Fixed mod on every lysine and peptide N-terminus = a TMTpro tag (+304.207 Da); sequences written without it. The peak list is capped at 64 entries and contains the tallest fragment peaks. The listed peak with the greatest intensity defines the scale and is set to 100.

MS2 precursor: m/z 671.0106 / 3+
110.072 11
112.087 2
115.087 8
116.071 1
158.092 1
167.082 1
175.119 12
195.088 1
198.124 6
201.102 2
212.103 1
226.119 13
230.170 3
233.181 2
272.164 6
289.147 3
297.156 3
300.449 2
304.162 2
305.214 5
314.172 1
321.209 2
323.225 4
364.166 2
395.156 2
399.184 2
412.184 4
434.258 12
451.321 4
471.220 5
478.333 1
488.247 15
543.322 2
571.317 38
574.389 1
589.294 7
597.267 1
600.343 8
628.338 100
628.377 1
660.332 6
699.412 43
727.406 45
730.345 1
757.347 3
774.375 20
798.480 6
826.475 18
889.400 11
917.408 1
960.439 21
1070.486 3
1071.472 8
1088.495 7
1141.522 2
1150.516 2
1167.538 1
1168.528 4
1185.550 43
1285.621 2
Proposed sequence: EHGVVPQADNATPSER
Confidence in the match: 99%
Chemical formula: C78[13C]7H136N24[15N]2O30
Error: +0.4 ppm
Explained intensity: 90%
Bonds covered: 14 of 15
Protein match: DnaJ homolog subfamily C member 2 (DNAJC2, Q99543)
Observed mass: 2010.010 Da
Stretches of unproven order: P13-S14
Labelled peaks: 628.338: b3, 727.406: b4, 699.412: a4, 1185.550: y11, 571.317: b2, 960.439: y9, 774.375: y7, 826.475: b5, 488.247: y4, 226.119: int PQ, 175.119: y1, 434.258: b1, 110.072: H immonium, 889.400: y8, 1071.472: y10-NH3, 600.343: a3, 589.294: y5, 1088.495: y10, 660.332: y6, 798.480: a5, 198.124: int PQ-CO, 471.220: y4-NH3, 305.214: cleaved tag, 1168.528: y11-NH3, 412.184: int PQAD, 297.156: int PQA, 1070.486: y10-H2O, 757.347: y7-NH3, 304.162: y2, 112.087: R-NH3 immonium, 543.322: a2, 158.092: y1-NH3, 597.267: int PQADNA, 1167.538: y11-H2O, 195.088: int HG

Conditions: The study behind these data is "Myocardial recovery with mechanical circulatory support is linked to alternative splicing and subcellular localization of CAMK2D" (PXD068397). The sample material stems from Homo sapiens. Digestion protease: trypsin. Instrument | Q Exactive HF-X. These are deconvoluted peaks, so an ion of higher charge, the precursor included, can appear at its 1+ m/z.